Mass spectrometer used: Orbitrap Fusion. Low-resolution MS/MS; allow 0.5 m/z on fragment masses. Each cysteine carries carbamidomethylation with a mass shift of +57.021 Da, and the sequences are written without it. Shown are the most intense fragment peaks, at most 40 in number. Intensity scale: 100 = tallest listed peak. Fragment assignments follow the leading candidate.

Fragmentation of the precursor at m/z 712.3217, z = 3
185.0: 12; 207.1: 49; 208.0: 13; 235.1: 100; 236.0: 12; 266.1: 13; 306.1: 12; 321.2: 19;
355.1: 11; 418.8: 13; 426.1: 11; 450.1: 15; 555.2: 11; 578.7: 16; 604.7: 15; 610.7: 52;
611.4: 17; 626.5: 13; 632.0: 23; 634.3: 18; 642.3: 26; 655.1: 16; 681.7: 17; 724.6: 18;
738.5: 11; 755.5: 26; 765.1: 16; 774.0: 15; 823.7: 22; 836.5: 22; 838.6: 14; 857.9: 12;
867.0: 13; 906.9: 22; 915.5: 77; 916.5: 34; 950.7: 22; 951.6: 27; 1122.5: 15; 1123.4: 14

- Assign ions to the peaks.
  355.1 = y3 +AEK[Label:13C(6)15N(2)] | 426.1 = y4 +A | 555.2 = y5 +E | 642.3 = y6 +S | 836.5 = y8 +GH | 418.8 = y8^2 | 1122.5 = y12 | 823.7 = y16^2 | 867.0 = y17^2 +S | 915.5 = y18^2 +P | 610.7 = y18^3 | 950.7 = y19^2 +A | 235.1 = b2 +YA | 306.1 = b3 +A | 857.9 = y17-H2O^2 | 207.1 = a2 | 626.5 = y13^2 or b6 | 738.5 = b15-H2O^2 or b7-NH3 | 755.5 = y15^2 or b7

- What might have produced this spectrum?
  YAAPSK[Label:13C(6)15N(2)]EEEGGGDGHSEAAEK[Label:13C(6)15N(2)]
How sure: 0.99

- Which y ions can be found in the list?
  y3, y4, y5, y6, y8, y12, y16, y17, y18 and y19.

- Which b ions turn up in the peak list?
  b2 and b3.

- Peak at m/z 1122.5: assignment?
  m/z 1122.5 is identified as y12, representing the last 12 residues (GGGDGHSEAAEK), charge 1+.